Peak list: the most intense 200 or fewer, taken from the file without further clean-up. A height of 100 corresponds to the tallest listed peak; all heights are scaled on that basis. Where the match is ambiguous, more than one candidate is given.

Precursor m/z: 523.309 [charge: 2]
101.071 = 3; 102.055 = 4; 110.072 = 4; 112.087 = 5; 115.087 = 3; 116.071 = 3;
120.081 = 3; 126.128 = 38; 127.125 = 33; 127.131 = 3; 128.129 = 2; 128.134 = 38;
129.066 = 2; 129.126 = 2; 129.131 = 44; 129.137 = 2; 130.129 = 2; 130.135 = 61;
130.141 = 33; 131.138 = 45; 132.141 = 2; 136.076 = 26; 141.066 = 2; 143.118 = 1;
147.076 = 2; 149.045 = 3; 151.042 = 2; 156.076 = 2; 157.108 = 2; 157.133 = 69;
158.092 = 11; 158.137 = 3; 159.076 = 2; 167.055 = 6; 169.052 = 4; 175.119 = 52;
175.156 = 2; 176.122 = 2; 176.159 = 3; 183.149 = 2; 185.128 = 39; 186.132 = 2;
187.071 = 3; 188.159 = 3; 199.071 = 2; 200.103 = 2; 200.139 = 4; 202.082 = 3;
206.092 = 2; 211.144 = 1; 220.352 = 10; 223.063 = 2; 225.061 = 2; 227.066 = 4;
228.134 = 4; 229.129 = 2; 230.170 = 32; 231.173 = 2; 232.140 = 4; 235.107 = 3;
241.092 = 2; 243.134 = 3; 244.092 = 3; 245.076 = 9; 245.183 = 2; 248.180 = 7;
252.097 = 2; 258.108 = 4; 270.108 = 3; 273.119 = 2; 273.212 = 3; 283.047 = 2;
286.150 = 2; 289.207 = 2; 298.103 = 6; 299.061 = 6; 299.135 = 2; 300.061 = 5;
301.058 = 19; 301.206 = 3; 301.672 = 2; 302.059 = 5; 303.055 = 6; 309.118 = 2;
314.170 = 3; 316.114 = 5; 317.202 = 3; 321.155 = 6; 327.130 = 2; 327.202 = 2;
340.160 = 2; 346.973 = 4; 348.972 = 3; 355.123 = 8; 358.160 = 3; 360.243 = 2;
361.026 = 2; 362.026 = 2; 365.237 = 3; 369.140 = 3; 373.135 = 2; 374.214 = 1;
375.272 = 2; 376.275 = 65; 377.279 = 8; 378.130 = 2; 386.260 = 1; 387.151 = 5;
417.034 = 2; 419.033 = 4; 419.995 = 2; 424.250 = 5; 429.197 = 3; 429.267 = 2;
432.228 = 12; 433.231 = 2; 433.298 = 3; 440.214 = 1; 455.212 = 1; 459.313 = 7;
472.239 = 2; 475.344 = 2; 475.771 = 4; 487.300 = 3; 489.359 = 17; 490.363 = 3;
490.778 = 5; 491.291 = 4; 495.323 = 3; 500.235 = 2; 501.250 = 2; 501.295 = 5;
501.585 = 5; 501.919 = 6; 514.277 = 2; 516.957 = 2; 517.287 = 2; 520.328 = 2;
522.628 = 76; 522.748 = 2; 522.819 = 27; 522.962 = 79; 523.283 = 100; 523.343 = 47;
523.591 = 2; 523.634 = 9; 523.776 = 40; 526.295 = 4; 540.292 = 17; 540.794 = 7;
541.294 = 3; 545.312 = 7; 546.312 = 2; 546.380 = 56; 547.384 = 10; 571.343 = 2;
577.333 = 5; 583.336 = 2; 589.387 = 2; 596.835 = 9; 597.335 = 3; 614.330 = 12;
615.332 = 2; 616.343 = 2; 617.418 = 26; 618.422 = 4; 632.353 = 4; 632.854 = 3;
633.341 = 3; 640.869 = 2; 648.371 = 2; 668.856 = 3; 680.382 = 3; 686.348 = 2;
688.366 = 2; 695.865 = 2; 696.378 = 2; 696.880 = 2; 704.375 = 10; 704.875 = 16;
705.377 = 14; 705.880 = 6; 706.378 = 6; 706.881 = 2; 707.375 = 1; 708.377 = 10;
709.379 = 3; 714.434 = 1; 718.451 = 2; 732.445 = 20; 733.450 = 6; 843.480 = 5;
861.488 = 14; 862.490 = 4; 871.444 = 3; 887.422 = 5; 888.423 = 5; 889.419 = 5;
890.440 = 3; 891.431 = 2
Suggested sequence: AIEDAGLK[+229.1629]
Conf.: 99%
Chemical formula: C43[13C]4H81N10[15N]O15; Bond coverage: 6 of 7; From protein: Chaperone protein DnaK (dnaK, A0A6P1ZEN0); Residues: 317-324; Neutral mass: 1044.603 Da
Annotation:
| m/z | ion |
|---|---|
| 157.13 | a2 |
| 376.28 | y1 |
| 130.14 | reporter |
| 546.38 | y3 |
| 131.14 | reporter |
| 129.13 | reporter |
| 185.13 | b2 |
| 126.13 | reporter |
| 128.13 | reporter |
| 127.13 | reporter |
| 130.14 | reporter |
| 230.17 | whole tag |
| 617.42 | y4 |
| 732.45 | y5 |
| 489.36 | y2 |
| 861.49 | y6 |
| 547.38 | y3 isotope |
| 377.28 | y1 isotope |
| 298.10 | int(EDA-H2O) |
| 733.45 | y5 isotope |
| 316.11 | int(EDA) |
| 843.48 | y6-H2O |
| 862.49 | y6 isotope |
| 618.42 | y4 isotope |
| 102.06 | imm(E) |
| 158.14 | a2 isotope |
| 358.16 | int(IED) |
| 127.13 | reporter |
| 490.36 | y2 isotope |
| 314.17 | b3 |
| 429.20 | b4 |
| 244.09 | int(DAG) |
| 500.24 | b5 |
| 129.14 | reporter |
| 186.13 | b2 isotope |
| 130.13 | reporter |
| 373.14 | int(EDAG) |
| 472.24 | a5 |
| 132.14 | reporter isotope |
| 129.13 | reporter |
| 231.17 | whole tag isotope |
| 128.13 | reporter |
| 714.43 | y5-H2O |

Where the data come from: This one is from Oceanidesulfovibrio marinus. Experimental condition: run type: fraction series; strain: CS1; material: cells. enzyme=trypsin. Instrument: Q Exactive Plus; fragmentation: HCD.